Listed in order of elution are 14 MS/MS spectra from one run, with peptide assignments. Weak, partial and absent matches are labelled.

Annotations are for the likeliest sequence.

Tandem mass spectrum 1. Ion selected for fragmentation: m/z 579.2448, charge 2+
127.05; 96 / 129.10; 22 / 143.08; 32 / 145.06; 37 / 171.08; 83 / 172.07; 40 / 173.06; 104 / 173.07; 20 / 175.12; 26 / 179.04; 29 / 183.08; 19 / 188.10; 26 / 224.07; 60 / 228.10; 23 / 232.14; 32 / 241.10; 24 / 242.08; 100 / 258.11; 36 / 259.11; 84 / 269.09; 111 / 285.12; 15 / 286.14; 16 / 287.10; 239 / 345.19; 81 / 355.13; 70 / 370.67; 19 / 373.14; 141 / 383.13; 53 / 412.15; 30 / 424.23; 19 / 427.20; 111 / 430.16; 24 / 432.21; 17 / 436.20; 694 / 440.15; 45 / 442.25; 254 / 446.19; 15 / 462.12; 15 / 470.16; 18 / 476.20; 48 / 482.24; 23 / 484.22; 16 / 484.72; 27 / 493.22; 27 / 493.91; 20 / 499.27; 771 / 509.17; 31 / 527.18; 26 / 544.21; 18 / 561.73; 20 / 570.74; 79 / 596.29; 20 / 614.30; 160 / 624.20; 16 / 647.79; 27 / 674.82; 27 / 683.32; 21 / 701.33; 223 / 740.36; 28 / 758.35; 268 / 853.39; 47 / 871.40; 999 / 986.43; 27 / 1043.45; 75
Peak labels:
175.12	y1
232.14	y2
345.19	y3
442.25	y4
499.27	y5
614.30	y6
701.33	y7
758.35	y8
871.40	y9
436.20	y9++
493.22	y10++
173.06	b2
287.10	b3
544.21	b6
424.23	y4-H2O
482.24	y5-NH3
596.29	y6-H2O
683.32	y7-H2O
370.67	y8-H2O++
853.39	y9-H2O
427.20	y9-H2O++
484.22	y10-H2O++
484.72	y10-NH3++
269.09	b3-H2O
383.13	b4-NH3
440.15	b5-NH3
527.18	b6-NH3
145.06	a2
259.11	a3
570.74	precursor-NH3++
143.08	int P(+15.99)G-CO
171.08	int P(+15.99)G
172.07	int GN
228.10	int NP(+15.99)
258.11	int P(+15.99)GS
285.12	int GNP(+15.99)
373.14	int P(+15.99)GSD
430.16	int P(+15.99)GSDG
Top candidate: DGNP(+15.99)GSDGPP(+15.99)GR
Reliability: leaning
Other contenders: none in contention

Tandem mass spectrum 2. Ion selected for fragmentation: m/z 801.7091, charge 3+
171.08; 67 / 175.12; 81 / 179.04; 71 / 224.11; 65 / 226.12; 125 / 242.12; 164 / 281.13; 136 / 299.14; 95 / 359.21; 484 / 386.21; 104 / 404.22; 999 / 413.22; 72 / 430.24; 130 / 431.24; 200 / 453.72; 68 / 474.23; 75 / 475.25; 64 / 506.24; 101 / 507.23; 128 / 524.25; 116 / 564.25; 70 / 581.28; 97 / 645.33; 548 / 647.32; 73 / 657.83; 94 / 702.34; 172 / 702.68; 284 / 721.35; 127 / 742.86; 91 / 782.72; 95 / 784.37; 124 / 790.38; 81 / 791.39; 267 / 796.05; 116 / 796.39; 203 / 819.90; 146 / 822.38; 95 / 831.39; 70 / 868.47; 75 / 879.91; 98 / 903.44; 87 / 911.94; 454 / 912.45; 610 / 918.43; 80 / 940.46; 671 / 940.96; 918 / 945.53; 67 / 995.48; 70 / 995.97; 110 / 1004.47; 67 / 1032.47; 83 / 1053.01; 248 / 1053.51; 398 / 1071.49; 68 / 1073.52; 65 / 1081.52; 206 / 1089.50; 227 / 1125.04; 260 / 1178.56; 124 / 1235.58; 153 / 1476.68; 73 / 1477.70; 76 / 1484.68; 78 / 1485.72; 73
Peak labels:
404.22	y4
475.25	y5
645.33	y7
831.39	y9
918.43	y10
1484.68	y16
742.86	y16++
791.39	y17++
819.90	y18++
911.94	y20++
940.46	y21++
1004.47	y22++
1053.01	y23++
1081.52	y24++
721.35	y24+++
1125.04	y25++
782.72	y26+++
242.12	b3
299.14	b4
524.25	b6
581.28	b7
822.38	b10
1032.47	b12
1089.50	b13
657.83	b15++
1485.72	b17
879.91	b20++
386.21	y4-H2O
903.44	y20-NH3++
995.48	y22-H2O++
995.97	y22-NH3++
224.11	b3-H2O
281.13	b4-H2O
506.24	b6-H2O
507.23	b6-NH3
564.25	b7-NH3
1071.49	b13-H2O
796.05	precursor-NH3+++
171.08	int P(+15.99)G
226.12	int PQ
796.39	precursor-NH3+++ isotope
912.45	y20++ isotope
940.96	y21++ isotope
1053.51	y23++ isotope
Top candidate: GPSGPQGPSGPP(+15.99)GPKGNSGEP(+15.99)GAP(+15.99)GSK
Reliability: leaning
Other contenders: none in contention

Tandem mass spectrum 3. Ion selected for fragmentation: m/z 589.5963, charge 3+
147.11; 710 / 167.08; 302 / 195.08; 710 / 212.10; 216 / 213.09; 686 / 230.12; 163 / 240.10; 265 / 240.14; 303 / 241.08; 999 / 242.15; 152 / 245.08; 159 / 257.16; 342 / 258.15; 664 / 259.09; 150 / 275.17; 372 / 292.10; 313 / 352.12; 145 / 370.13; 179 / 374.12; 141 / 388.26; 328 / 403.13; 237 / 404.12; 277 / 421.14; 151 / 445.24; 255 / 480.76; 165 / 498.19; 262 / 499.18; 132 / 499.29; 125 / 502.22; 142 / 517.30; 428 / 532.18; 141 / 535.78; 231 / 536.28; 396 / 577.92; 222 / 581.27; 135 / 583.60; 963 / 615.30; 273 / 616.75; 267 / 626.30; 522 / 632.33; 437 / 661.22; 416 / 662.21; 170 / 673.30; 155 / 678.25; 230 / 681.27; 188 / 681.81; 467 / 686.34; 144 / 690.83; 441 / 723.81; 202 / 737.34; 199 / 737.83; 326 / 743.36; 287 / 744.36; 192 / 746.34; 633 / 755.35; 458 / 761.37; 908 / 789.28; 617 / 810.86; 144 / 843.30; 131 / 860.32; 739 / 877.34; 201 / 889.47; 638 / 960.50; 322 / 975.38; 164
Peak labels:
147.11	y1
275.17	y2
388.26	y3
517.30	y4
632.33	y5
761.37	y6
889.47	y7
445.24	y7++
960.50	y8
480.76	y8++
626.30	y10++
690.83	y11++
755.35	y12++
257.16	y2-H2O
258.15	y2-NH3
499.29	y4-H2O
615.30	y5-NH3
743.36	y6-H2O
535.78	y9-H2O++
536.28	y9-NH3++
746.34	y12-H2O++
810.86	y13-H2O++
240.10	b2-H2O
241.08	b2-NH3
370.13	b3-NH3
498.19	b4-H2O
661.22	b5-H2O
789.28	b6-H2O
860.32	b7-H2O
616.75	b10-H2O++
681.27	b11-H2O++
230.12	a2
583.60	precursor-H2O+++
242.15	int LQ
245.08	int ED
259.09	int EE
292.10	int M(+31.99)Q
374.12	int EDE
403.13	int EM(+31.99)Q-H2O
421.14	int EM(+31.99)Q
502.22	int KEDE
Top candidate: QEEEM(+31.99)QAKEDELQK
Reliability: fairly confident
Other contenders: none in contention
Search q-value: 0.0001

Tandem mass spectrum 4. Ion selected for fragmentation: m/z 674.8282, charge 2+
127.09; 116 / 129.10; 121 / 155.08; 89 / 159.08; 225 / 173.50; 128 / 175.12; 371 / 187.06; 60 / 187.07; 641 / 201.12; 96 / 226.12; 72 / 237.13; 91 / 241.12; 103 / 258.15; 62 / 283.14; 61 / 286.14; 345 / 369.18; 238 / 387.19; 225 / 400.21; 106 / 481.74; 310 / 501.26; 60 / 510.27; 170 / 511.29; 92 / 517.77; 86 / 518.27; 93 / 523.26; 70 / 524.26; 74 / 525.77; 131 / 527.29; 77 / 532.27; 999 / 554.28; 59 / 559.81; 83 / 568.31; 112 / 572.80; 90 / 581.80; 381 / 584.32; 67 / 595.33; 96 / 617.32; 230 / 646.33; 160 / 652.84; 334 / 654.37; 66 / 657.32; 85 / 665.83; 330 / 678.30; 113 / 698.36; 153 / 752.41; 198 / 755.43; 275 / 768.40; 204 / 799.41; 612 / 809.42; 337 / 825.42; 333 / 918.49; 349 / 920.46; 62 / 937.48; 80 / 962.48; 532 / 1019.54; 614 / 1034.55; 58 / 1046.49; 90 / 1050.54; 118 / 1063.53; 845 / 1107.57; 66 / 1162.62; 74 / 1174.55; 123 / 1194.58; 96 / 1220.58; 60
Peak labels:
511.29	y5
568.31	y6
752.41	y8
809.42	y9
937.48	y10
1050.54	y11
525.77	y11++
1107.57	y12
554.28	y12++
1194.58	y13
646.33	y14++
155.08	b2
129.10	y1-H2O
920.46	y10-NH3
127.09	a2
665.83	precursor-H2O++
Top candidate: GPSGP(+15.99)QGPSGPP(+15.99)GPK
Reliability: leaning
Other contenders: none in contention

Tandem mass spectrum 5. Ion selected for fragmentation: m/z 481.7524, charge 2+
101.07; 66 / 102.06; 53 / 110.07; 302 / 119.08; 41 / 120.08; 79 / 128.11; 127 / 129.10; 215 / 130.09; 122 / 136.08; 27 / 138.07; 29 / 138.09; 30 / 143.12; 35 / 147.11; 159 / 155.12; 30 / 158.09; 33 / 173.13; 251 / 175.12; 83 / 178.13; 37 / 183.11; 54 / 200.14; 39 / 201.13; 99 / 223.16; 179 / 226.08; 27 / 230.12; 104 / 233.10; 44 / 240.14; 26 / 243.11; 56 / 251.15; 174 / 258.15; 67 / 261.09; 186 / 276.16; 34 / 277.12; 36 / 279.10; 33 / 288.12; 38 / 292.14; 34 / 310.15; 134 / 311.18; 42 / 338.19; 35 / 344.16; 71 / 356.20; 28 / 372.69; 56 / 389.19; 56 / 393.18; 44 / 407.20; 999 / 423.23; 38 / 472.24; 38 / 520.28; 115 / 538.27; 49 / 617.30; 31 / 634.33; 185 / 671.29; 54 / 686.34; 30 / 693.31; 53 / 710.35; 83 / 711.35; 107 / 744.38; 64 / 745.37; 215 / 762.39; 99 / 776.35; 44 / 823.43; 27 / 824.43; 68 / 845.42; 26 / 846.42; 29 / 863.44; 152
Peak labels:
147.11	y1
310.15	y2
407.20	y3
520.28	y4
634.33	y5
762.39	y6
863.44	y7
201.13	b2
129.10	y1-H2O
130.09	y1-NH3
292.14	y2-H2O
389.19	y3-H2O
617.30	y5-NH3
745.37	y6-NH3
845.42	y7-H2O
183.11	b2-H2O
311.18	b3-H2O
173.13	a2
230.12	int TQ
233.10	int PM(+31.99)-CO
243.11	int QN
261.09	int PM(+31.99)
344.16	int TQN
356.20	int QNL
101.07	Imm-Q
Top candidate: VTQNLPM(+31.99)K
Reliability: fairly confident
Other contenders: none in contention
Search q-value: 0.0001

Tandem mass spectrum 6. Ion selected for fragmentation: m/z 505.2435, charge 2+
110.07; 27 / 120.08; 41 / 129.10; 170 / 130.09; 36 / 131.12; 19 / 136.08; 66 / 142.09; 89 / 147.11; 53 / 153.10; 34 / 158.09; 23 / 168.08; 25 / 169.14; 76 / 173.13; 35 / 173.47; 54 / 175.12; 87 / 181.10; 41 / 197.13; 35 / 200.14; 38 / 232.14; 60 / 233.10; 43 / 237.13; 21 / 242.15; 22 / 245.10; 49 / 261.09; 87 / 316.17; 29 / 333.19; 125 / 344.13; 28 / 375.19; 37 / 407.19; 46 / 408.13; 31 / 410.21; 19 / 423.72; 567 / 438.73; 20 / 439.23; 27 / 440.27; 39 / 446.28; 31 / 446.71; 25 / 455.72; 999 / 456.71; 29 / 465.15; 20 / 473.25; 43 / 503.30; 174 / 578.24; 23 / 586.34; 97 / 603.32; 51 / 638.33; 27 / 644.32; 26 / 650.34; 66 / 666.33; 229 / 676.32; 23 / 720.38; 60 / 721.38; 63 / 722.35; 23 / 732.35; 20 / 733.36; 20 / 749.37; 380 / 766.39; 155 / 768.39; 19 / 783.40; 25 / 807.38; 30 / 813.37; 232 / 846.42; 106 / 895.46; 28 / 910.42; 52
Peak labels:
175.12	y1
232.14	y2
333.19	y3
446.28	y4
503.30	y5
650.34	y6
813.37	y7
407.19	y7++
910.42	y8
455.72	y8++
197.13	b2
158.09	y1-NH3
316.17	y3-NH3
586.34	y6-CH4SO
749.37	y7-CH4SO
375.19	y7-CH4SO++
846.42	y8-CH4SO
423.72	y8-CH4SO++
446.71	y8-H2O++
169.14	a2
473.25	precursor-CH4SO++
408.13	int PM(+31.99)M(+15.99)
465.15	int PM(+31.99)M(+15.99)G
578.24	int PM(+31.99)M(+15.99)GI
Top candidate: VPM(+31.99)M(+15.99)GITGR
Reliability: fairly confident
Other contenders: none in contention
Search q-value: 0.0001

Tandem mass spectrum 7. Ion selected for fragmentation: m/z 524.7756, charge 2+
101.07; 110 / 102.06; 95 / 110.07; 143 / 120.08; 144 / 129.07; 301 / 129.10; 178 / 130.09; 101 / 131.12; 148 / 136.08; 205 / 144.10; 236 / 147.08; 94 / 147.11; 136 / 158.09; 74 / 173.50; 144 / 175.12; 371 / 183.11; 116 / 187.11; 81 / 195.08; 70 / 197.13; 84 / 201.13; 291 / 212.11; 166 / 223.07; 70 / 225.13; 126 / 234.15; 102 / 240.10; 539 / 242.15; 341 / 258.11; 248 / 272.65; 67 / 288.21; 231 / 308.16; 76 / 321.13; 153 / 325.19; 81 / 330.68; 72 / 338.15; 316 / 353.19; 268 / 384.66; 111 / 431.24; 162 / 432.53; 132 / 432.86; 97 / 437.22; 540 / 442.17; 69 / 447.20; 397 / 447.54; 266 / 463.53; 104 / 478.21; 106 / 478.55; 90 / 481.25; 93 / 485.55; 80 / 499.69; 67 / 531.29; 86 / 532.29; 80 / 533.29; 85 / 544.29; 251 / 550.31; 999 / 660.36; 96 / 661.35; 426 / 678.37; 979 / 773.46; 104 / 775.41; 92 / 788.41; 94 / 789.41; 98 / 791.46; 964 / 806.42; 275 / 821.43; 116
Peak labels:
175.12	y1
338.15	y2
437.22	y3
550.31	y4
678.37	y5
791.46	y6
258.11	b2
158.09	y1-NH3
321.13	y2-NH3
533.29	y4-NH3
661.35	y5-NH3
240.10	b2-H2O
353.19	b3-H2O
481.25	b4-H2O
102.06	a1
242.15	int QL
101.07	Imm-Q
Top candidate: EQLQLVM(+31.99)R
Reliability: fairly confident
Other contenders: none in contention
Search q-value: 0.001

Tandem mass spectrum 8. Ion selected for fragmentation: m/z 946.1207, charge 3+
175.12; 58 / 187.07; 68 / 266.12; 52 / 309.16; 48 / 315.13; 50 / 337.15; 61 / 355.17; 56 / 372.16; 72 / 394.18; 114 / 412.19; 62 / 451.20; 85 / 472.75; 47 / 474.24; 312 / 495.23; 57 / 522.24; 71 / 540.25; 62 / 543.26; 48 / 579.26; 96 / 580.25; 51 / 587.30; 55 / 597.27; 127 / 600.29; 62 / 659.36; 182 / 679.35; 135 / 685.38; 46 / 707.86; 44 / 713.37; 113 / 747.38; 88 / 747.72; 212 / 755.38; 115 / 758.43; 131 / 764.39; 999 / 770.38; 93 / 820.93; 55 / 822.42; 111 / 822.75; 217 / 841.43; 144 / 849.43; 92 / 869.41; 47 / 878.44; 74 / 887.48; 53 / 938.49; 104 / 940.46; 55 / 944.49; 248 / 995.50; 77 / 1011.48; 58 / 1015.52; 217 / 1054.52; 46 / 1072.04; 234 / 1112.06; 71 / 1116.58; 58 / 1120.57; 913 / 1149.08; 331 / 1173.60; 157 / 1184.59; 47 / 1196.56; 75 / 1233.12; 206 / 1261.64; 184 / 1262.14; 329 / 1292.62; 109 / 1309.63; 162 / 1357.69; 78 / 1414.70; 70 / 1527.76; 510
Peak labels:
175.12	y1
474.24	y4
659.36	y6
758.43	y7
944.49	y9
472.75	y9++
1015.52	y10
1116.58	y11
1173.60	y12
587.30	y12++
1357.69	y14
679.35	y14++
1414.70	y15
707.86	y15++
1527.76	y16
764.39	y16++
820.93	y17++
849.43	y18++
1072.04	y22++
1120.57	y23++
1149.08	y24++
1184.59	y25++
1233.12	y26++
1261.64	y27++
841.43	y27+++
187.07	b2
315.13	b3
372.16	b4
540.25	b6
597.27	b7
1309.63	b14
755.38	y16-H2O++
1112.06	y23-NH3++
451.20	b5-H2O
522.24	b6-H2O
579.26	b7-H2O
940.46	precursor-NH3+++
355.17	int P(+15.99)GP(+15.99)A
412.19	int EQGP
543.26	int PP(+15.99)GFQ
600.29	int PP(+15.99)GFQG
1262.14	y27++ isotope
Top candidate: GEQGPAGPP(+15.99)GFQGLP(+15.99)GP(+15.99)AGTAGEVGKP(+15.99)GER
Reliability: leaning
Other contenders: none in contention

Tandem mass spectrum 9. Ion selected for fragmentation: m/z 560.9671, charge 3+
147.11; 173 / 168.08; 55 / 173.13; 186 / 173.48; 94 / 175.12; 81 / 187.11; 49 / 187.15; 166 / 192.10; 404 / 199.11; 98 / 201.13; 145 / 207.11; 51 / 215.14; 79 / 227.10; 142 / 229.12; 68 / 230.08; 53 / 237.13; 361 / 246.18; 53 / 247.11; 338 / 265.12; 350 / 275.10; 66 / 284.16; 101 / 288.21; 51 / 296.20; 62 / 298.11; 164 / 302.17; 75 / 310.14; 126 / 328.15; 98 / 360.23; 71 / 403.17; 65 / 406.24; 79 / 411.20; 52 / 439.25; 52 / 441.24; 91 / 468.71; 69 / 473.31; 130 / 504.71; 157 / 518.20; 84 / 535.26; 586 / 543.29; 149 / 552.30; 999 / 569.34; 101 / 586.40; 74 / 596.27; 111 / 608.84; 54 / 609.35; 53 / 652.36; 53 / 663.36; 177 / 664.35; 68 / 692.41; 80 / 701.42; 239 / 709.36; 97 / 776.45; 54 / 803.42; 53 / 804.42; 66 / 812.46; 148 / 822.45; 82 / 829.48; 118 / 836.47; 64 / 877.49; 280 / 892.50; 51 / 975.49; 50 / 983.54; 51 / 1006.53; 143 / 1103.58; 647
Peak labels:
147.11	y1
310.14	y2
535.26	y4
663.36	y5
776.45	y6
877.49	y7
439.25	y7++
1006.53	y8
1103.58	y9
552.30	y9++
608.84	y10++
652.36	y11++
265.12	b2
804.42	b7
543.29	y9-H2O++
247.11	b2-H2O
237.13	a2
173.13	int IS-CO
187.15	int TI-CO
199.11	int PE-CO
201.13	int IS
215.14	int TI
227.10	int PE
284.16	int TIS-H2O
302.17	int TIS
328.15	int PET
441.24	int IPET
569.34	int PETLK
Top candidate: YTISIPETLKPQM(+31.99)K
Reliability: fairly confident
Other contenders: none in contention
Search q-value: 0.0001; Species: Sus scrofa

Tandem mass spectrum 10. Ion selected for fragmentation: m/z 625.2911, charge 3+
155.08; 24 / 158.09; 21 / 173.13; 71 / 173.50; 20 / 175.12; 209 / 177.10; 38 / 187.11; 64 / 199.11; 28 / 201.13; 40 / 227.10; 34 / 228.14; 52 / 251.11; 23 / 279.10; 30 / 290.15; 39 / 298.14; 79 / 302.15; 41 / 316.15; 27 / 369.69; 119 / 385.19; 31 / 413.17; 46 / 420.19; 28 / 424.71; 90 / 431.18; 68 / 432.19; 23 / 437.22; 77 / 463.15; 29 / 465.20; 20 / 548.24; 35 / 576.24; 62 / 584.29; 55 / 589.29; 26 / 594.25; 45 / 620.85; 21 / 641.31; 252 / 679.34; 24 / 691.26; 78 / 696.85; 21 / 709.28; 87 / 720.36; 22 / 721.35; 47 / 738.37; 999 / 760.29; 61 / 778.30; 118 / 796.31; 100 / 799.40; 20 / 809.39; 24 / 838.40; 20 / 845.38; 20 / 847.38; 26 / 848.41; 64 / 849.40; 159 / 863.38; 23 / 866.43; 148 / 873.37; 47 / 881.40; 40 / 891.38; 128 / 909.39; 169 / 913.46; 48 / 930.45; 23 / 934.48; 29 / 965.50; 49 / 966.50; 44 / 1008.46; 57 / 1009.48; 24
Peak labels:
175.12	y1
290.15	y2
437.22	y3
584.29	y4
641.31	y5
738.37	y6
369.69	y6++
866.43	y7
965.50	y8
316.15	b2
431.18	b3
594.25	b4
709.28	b5
796.31	b6
909.39	b7
1008.46	b8
158.09	y1-NH3
420.19	y3-NH3
720.36	y6-H2O
721.35	y6-NH3
848.41	y7-H2O
849.40	y7-NH3
424.71	y7-H2O++
298.14	b2-H2O
413.17	b3-H2O
576.24	b4-H2O
691.26	b5-H2O
778.30	b6-H2O
891.38	b7-H2O
155.08	int PG
173.13	int SL-CO
201.13	int SL
228.14	int VQ
251.11	int DY-CO
279.10	int DY
302.15	int PGF
465.20	int K(+58.01)DY
Top candidate: EK(+58.01)DYDSLVQPGFFDR
Reliability: leaning
Other contenders: none in contention

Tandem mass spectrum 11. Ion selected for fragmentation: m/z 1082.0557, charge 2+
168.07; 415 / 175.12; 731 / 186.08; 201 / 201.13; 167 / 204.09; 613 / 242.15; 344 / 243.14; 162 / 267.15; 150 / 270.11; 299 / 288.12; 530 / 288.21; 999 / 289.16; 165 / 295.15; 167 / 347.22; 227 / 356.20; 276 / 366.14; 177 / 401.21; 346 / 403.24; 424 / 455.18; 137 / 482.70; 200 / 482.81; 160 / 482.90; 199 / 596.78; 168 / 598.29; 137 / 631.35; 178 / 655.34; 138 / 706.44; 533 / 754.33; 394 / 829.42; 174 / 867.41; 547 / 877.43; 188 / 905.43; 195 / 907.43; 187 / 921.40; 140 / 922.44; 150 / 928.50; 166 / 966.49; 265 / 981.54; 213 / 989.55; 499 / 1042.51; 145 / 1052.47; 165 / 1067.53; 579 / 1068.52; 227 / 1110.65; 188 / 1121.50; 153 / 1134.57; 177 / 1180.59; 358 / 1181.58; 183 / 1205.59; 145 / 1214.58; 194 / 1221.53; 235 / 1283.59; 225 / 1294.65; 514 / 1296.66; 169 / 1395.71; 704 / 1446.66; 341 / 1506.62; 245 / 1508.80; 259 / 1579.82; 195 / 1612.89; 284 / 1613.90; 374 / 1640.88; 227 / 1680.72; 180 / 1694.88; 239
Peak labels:
175.12	y1
289.16	y2
754.33	y6
867.41	y7
1067.53	y9
1180.59	y10
1294.65	y11
1395.71	y12
1508.80	y13
1579.82	y14
1694.88	y15
242.15	b2
356.20	b3
655.34	b6
966.49	b9-NH3
Top candidate: LQNLDALTNLTVLSM(+31.99)QSNR
Reliability: fairly confident
Other contenders: none in contention
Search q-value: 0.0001

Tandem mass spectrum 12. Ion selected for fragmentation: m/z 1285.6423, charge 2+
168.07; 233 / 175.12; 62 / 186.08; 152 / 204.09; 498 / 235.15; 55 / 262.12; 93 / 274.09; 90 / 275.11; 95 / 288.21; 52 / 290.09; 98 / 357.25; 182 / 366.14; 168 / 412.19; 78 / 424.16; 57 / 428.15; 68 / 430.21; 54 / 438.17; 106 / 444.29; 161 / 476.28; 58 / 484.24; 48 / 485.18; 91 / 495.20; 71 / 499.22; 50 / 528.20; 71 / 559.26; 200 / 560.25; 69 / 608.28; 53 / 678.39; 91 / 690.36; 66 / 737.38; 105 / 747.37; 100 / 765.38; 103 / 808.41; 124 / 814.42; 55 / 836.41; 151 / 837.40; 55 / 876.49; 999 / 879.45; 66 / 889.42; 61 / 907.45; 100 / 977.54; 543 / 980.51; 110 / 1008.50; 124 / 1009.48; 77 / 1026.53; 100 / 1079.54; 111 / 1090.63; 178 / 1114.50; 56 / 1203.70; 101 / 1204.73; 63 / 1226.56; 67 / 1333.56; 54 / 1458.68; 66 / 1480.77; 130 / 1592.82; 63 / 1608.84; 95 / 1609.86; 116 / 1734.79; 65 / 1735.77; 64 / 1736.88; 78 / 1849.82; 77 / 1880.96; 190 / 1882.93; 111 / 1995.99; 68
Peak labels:
357.25	y3
444.29	y4
678.39	y6
876.49	y8
977.54	y9
1090.63	y10
1203.70	y11
1480.77	y13
1608.84	y14
1736.88	y15
1880.96	y17
690.36	b6
747.37	b7
412.19	b4-H2O
559.26	b5-H2O
262.12	int NF
Top candidate: ESVNFLGSQQNM(+31.99)LLTPTSFSPLK
Reliability: fairly confident
Other contenders: none in contention
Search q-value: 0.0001

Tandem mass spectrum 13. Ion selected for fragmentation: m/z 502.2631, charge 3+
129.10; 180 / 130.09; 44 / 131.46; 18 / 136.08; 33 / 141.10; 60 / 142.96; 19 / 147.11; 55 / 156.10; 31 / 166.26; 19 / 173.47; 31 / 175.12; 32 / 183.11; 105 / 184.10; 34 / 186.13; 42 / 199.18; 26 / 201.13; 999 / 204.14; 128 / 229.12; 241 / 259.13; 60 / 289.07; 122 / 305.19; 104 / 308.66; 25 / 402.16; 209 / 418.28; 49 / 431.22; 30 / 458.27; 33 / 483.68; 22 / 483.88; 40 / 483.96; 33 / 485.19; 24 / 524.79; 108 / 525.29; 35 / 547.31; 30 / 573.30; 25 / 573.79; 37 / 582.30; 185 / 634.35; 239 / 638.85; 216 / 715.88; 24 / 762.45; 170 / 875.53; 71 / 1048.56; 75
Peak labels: none made
Top candidate: none found

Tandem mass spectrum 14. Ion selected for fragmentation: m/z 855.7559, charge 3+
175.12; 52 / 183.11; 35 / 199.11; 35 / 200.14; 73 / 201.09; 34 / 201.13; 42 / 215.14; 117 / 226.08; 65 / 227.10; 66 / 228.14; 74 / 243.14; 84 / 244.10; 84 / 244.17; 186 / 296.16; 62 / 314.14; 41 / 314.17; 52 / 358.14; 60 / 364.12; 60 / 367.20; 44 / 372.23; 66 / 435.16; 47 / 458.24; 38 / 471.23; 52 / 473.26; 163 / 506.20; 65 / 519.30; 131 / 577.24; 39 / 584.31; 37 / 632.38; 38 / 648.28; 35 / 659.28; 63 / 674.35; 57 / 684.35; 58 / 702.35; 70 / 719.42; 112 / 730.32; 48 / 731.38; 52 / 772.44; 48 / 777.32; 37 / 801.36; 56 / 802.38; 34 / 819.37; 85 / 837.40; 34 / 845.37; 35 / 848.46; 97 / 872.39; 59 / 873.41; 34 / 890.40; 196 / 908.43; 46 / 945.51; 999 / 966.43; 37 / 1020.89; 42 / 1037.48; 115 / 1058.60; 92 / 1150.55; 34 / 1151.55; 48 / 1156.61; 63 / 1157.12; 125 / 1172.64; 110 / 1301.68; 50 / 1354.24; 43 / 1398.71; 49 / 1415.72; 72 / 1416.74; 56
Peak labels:
244.17	y2
372.23	y4
519.30	y5
632.38	y6
719.42	y7
848.46	y8
945.51	y9
473.26	y9++
1058.60	y10
1172.64	y11
1301.68	y12
1415.72	y13
243.14	b2
314.17	b3
819.37	b8
890.40	b9
1037.48	b10
1150.55	b11
1398.71	y13-NH3
296.16	b3-H2O
367.20	b4-H2O
659.28	b6-H2O
730.32	b7-H2O
801.36	b8-H2O
872.39	b9-H2O
215.14	a2
183.11	int SI-H2O
199.11	int PE-CO
200.14	int LN-CO
201.09	int AE
201.13	int SI
226.08	int NE-H2O
227.10	int PE
228.14	int LN
244.10	int NE
314.14	int PES
358.14	int NEN
364.12	int AEM(+31.99)
435.16	int AAEM(+31.99)
471.23	int LNEN
1151.55	b11 isotope
Top candidate: ELAAEM(+31.99)AAAFLNENLPESIFGAPK
Reliability: fairly confident
Other contenders: none in contention
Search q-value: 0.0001

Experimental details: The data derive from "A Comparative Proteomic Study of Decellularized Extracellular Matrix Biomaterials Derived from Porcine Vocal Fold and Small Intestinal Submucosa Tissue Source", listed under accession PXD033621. Source organism: Sus scrofa. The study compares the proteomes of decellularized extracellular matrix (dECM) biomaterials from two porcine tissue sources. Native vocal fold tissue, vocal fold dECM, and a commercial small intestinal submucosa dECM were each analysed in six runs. The sample: material: small intestinal submucosa; treatment: decellularized (commercial). The digesting enzyme was trypsin. Run on Orbitrap Fusion.